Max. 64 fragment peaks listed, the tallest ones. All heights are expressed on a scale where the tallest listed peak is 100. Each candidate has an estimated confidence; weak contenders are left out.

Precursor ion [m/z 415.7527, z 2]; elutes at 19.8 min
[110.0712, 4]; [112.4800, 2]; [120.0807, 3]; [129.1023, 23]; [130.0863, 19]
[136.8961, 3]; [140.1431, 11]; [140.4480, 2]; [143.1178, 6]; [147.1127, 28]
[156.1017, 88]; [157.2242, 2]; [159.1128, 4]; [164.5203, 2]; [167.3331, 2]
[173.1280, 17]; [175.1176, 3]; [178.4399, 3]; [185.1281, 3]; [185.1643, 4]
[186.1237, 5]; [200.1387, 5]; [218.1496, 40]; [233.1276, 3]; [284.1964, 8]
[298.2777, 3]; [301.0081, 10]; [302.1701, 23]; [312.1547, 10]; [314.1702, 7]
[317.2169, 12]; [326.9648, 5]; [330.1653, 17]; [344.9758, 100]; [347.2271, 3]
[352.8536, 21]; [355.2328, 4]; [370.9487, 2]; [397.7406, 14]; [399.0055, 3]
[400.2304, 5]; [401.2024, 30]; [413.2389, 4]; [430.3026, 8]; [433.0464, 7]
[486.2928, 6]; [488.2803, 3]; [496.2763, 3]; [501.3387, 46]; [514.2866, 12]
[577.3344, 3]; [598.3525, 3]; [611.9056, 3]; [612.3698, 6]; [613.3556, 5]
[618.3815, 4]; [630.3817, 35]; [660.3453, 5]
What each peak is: 147.1127 (y1), 218.1496 (y2), 317.2169 (y3), 430.3026 (y4), 501.3387 (y5), 630.3817 (y6), 330.1653 (b2), 401.2024 (b3), 514.2866 (b4), 613.3556 (b5), 129.1023 (y1-H2O), 130.0863 (y1-NH3), 200.1387 (y2-H2O), 612.3698 (y6-H2O), 312.1547 (b2-H2O), 496.2763 (b4-H2O), 173.1280 (a1), 302.1701 (a2), 486.2928 (a4), 185.1281 (internal AL), 284.1964 (internal ALV), 314.1702 (internal EAL), 355.2328 (internal ALVA), 413.2389 (internal EALV)
Match: K(+72.02)EALVAK
Assignment confidence: 90%
Not ruled out: none in contention
Modified residues: lactylation on K1
Calculated monoisotopic mass: 829.4909 Da
Intensity explained: 52%
Backbone bonds with an ion: 6 of 6
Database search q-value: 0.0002
Neutral mass: 829.491 Da
Residues the ladder does not order: none

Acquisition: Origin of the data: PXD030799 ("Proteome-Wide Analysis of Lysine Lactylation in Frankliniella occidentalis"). The sample under study is from Frankliniella sp. BIOUG14947-G11. Conditions of this sample: material: whole insect; extract: anti-lactyllysine immunoaffinity enrichment. Proteolytic enzyme: trypsin. Acquisition details: instrument Q Exactive HF, fragmentation HCD.